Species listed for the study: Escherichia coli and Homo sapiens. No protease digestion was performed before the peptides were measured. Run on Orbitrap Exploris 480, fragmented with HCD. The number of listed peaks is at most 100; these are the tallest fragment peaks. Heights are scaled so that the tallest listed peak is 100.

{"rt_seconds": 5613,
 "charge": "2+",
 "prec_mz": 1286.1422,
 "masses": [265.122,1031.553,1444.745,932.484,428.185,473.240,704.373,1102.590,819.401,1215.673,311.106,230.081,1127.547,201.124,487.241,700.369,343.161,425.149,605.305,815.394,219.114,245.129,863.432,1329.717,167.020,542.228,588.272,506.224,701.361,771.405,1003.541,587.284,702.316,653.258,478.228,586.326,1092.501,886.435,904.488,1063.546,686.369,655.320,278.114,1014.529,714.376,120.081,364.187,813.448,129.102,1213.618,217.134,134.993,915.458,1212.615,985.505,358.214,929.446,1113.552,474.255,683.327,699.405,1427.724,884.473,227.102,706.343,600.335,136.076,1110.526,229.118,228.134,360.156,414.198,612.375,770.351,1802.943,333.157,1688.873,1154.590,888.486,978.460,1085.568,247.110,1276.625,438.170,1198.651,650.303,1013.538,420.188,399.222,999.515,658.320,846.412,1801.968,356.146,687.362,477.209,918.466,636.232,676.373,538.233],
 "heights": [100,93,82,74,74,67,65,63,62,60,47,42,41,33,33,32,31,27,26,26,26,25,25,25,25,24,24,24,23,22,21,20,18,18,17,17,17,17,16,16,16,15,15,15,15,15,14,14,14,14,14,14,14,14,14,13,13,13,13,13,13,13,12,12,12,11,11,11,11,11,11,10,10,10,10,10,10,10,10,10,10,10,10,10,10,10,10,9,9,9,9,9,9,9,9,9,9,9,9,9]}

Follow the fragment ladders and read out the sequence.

The precursor m/z of 1286.1422 at charge 2+ translates to a neutral mass of 2570.270 Da.

y series (read from the C-terminus; start 19.018, water plus a proton):
y2 265.122: +246.104 = a mass that would fit M(+15.99) + V
y3 428.185: +163.063 = Y
y4 542.228: +114.043 = N
y? 1127.547: +585.319 = a gap, left open
Last y -> MH+ (whole peptide): 1443.73 = a gap, left open

b ions, from the N-terminus, starting at a proton (1.007):
b2 219.114: +218.107 = a mass that would fit A + F
b3 333.157: +114.043 = N
b4 420.188: +87.031 = S
b5 477.209: +57.021 = G
b6 605.305: +128.096 = K
b7 704.373: +99.068 = V
b8 819.401: +115.028 = D
b9 932.484: +113.083 = L/I
b10 1031.553: +99.069 = V
b11 1102.590: +71.037 = A
b12 1215.673: +113.083 = L/I
b13 1329.717: +114.044 = N
b14 1444.745: +115.028 = D
b16 1688.873: +244.128 = a mass that would fit F + P, or L/I + M

Between the cleavages of b 1688.873 and y 542.228, by the precursor mass: 341.18 = a gap, left open

Combined: [gap 218.107]NSGKVDLVALND[gap 244.128][gap 341.18]NY[gap 246.104]. These steps give only the mass of each gap. L = Leu or Ile.

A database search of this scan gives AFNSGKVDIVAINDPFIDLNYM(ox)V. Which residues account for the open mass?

Gap 218.107 -> AF (218.106)
Gap 244.128 -> PF (244.121)
Gap 341.18 -> IDL (341.195)
Gap 246.104 -> M(ox)V (246.104)
Calculated mass 2570.273 Da; observed 2570.270 Da.

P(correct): 0.99
Matched peaks:
imm F 120.081
imm Y 136.076
y2-CH4SO+ 201.124
internal PF-CO 217.134
b2+ 219.114
internal IN 228.134
internal DI 229.118
internal PF 245.129
y2-H2O+ 247.110
y2+ 265.122
internal NY 278.114
internal YM(ox) 311.106
b3+ 333.157
internal IND 343.161
internal PFI 358.214
internal DPF 360.156
y3-CH4SO+ 364.187
internal DIVA 399.222
internal AIND 414.198
b4+ 420.188
internal NYM(ox) 425.149
y3+ 428.185
internal DPFI 473.240
b5+ 477.209
y4-CH4SO+ 478.228
internal DLNY 506.224
internal LNYM(ox) 538.233
y4+ 542.228
internal PFIDL 586.326
b6+ 605.305
b7-H2O+ 686.369
internal PFIDLN 700.369
b7+ 704.373
y6-CH4SO+ 706.343
b15++ 771.405
b8+ 819.401
a9+ 904.488
b9-NH3+ 915.458
b9+ 932.484
b10-H2O+ 1013.538
b10-NH3+ 1014.529
b10+ 1031.553
b20-H2O++ 1063.546
b11-NH3+ 1085.568
b11+ 1102.590
y9-NH3+ 1110.526
y9+ 1127.547
b12-NH3+ 1198.651
b12+ 1215.673
b13+ 1329.717
b14-NH3+ 1427.724
b14+ 1444.745
b16+ 1688.873